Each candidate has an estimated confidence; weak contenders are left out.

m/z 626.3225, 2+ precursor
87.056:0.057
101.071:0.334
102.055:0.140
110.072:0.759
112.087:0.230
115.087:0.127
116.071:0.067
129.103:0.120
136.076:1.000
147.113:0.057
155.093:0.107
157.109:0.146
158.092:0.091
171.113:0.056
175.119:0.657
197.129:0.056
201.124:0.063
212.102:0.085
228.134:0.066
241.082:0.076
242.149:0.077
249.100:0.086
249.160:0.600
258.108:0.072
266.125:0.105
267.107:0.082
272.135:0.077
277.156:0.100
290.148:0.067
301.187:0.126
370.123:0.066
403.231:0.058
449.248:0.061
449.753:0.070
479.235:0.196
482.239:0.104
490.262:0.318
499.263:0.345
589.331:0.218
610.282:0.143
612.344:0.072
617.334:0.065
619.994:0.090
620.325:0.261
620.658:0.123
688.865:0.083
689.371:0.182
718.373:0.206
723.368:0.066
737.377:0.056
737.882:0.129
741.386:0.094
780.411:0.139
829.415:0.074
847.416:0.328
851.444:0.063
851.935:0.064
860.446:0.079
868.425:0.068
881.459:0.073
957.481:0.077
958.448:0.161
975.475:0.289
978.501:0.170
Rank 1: YLQEEVSIDR (99%)
PTMs: none
Formula: C54H86N14O20
Monoisotopic mass: 1250.6143 Da
Error: +12.9 ppm
Explained intensity: 53%
Explained peaks:
m/z 175.119: y1
m/z 290.148: y2
m/z 403.231: y3
m/z 490.262: y4
m/z 589.331: y5
m/z 718.373: y6
m/z 847.416: y7
m/z 975.475: y8
m/z 277.156: b2
m/z 157.109: y1-H2O
m/z 158.092: y1-NH3
m/z 272.135: y2-H2O
m/z 958.448: y8-NH3
m/z 479.235: y8-H2O²⁺
m/z 249.160: a2
m/z 201.124: int. SI
m/z 242.149: int. LQ
m/z 258.108: int. QE
m/z 101.071: imm Q
m/z 102.055: imm E
m/z 112.087: imm R-NH3
m/z 136.076: imm Y
Probably co-isolated: RNLDIERPTYTNLNR (3+, m/z 625.67): b4 499.263, b5 612.344, y5 617.334, b6 741.386, y8 978.501

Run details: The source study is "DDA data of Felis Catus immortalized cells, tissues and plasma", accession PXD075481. The sample is from Felis catus. Sample conditions: material: brain tissue; health: healthy. The peptides result from digestion with trypsin. Instrument: Q Exactive HF; fragmentation: HCD.